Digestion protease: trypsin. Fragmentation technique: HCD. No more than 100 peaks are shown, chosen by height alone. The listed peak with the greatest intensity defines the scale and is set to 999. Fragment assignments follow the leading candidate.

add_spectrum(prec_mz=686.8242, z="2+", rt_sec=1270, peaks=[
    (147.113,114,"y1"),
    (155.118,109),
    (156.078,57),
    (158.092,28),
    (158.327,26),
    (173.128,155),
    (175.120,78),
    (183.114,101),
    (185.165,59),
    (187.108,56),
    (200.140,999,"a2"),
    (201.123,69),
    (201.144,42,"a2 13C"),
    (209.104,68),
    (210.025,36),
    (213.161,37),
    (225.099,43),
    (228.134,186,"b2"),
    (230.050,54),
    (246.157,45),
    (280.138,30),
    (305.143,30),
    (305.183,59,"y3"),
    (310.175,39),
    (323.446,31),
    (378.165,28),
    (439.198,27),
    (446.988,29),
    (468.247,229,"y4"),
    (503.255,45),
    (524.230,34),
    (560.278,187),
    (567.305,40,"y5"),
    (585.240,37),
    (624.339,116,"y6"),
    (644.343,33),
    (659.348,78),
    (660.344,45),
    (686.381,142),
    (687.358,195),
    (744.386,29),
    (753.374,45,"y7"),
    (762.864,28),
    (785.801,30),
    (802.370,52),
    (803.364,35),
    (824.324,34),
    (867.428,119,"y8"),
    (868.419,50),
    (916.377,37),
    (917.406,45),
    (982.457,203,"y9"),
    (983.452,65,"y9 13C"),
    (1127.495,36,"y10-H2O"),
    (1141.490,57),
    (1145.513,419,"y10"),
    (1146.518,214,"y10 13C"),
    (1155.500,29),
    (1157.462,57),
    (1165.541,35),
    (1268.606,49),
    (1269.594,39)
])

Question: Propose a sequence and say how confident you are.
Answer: NIYDNEGVYGTK - 0.99

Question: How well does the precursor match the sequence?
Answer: The deviation from the calculated m/z of 686.8226 is +2.3 ppm.